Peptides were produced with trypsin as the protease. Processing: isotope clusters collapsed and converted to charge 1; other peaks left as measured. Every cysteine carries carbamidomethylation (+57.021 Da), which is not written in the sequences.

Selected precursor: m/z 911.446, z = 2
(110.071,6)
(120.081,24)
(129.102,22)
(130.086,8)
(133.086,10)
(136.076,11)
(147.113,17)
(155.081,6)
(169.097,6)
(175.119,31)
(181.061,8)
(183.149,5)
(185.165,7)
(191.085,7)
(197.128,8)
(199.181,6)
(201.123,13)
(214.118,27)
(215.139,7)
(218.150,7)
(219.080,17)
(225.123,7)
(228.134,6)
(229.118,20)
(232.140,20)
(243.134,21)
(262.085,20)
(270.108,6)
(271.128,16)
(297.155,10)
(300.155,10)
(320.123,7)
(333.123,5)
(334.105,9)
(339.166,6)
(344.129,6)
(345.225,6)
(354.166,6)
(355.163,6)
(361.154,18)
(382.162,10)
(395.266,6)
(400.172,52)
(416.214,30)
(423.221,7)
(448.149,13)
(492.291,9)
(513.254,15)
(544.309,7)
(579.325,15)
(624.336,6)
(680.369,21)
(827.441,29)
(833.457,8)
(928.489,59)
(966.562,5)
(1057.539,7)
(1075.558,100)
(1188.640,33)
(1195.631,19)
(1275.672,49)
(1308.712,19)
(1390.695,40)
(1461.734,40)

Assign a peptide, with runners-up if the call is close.
VNM[Oxidation]ADSLFTFTSFLGR
Estimated confidence: 99%

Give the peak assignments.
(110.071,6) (unassigned)
(120.081,24) (immonium F)
(129.102,22) (unassigned)
(130.086,8) (unassigned)
(133.086,10) (unassigned)
(136.076,11) (unassigned)
(147.113,17) (unassigned)
(155.081,6) (unassigned)
(169.097,6) (unassigned)
(175.119,31) (y1)
(181.061,8) (unassigned)
(183.149,5) (unassigned)
(185.165,7) (unassigned)
(191.085,7) (internal-M[Oxidation]A-CO)
(197.128,8) (unassigned)
(199.181,6) (unassigned)
(201.123,13) (internal-SL)
(214.118,27) (b2)
(215.139,7) (unassigned)
(218.150,7) (unassigned)
(219.080,17) (internal-M[Oxidation]A)
(225.123,7) (unassigned)
(228.134,6) (unassigned)
(229.118,20) (unassigned)
(232.140,20) (y2)
(243.134,21) (unassigned)
(262.085,20) (internal-NM[Oxidation])
(270.108,6) (unassigned)
(271.128,16) (unassigned)
(297.155,10) (b3-CH4SO)
(300.155,10) (unassigned)
(320.123,7) (unassigned)
(333.123,5) (internal-NM[Oxidation]A)
(334.105,9) (internal-M[Oxidation]AD)
(339.166,6) (unassigned)
(344.129,6) (b3-NH3)
(345.225,6) (y3)
(354.166,6) (unassigned)
(355.163,6) (unassigned)
(361.154,18) (b3)
(382.162,10) (unassigned)
(395.266,6) (unassigned)
(400.172,52) (unassigned)
(416.214,30) (unassigned)
(423.221,7) (unassigned)
(448.149,13) (internal-NM[Oxidation]AD)
(492.291,9) (y4)
(513.254,15) (unassigned)
(544.309,7) (unassigned)
(579.325,15) (y5)
(624.336,6) (unassigned)
(680.369,21) (y6)
(827.441,29) (y7)
(833.457,8) (unassigned)
(928.489,59) (y8)
(966.562,5) (unassigned)
(1057.539,7) (y9-H2O)
(1075.558,100) (y9)
(1188.640,33) (y10)
(1195.631,19) (unassigned)
(1275.672,49) (y11)
(1308.712,19) (unassigned)
(1390.695,40) (y12)
(1461.734,40) (y13)

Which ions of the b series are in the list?
b2 and b3.